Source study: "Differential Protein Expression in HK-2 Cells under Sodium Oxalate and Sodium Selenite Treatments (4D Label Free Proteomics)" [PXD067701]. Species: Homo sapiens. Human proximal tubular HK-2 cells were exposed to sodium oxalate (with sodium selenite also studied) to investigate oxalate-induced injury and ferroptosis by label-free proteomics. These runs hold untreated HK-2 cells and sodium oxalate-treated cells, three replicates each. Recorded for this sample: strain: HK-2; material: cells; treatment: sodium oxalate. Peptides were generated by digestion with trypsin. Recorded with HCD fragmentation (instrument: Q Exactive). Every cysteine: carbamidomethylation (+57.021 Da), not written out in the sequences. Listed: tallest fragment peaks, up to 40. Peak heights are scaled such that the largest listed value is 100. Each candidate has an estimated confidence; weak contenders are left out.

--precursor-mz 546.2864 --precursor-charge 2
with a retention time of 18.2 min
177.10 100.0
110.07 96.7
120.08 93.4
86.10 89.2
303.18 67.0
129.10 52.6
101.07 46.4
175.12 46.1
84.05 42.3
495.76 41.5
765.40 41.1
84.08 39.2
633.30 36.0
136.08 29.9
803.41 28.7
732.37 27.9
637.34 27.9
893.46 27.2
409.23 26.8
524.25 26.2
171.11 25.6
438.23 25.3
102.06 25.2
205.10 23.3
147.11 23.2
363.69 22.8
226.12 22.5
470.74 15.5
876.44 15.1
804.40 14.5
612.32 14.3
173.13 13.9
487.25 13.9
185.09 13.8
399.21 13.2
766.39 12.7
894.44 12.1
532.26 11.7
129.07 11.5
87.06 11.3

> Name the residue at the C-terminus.
Residue: arginine (R).

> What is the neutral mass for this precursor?
With 1.00728 as the proton mass, (m/z − 1.00728) × 2 = 1090.558 Da.

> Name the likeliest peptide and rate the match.
TPQQIDYAR
Confidence: 99%
Competing matches: none

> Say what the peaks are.
84.05 [Imm-Q-NH3], 86.10 [Imm-L/I], 101.07 [Imm-Q], 136.08 [Imm-Y], 171.11 [a2], 175.12 [y1], 409.23 [y3], 438.23 [y7-H2O^2], 487.25 [y8-NH3^2], 495.76 [y8^2], 524.25 [y4], 637.34 [y5], 765.40 [y6], 876.44 [y7-NH3], 893.46 [y7]

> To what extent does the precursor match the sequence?
The computed m/z is 546.2776; the error is therefore +16.0 ppm.

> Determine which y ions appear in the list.
y1, y3, y4, y5, y6, y7 and y8.

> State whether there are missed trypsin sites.
No, none.

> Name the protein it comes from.
Far upstream element-binding protein 1 (FUBP1, Q96AE4), residues 432 to 440.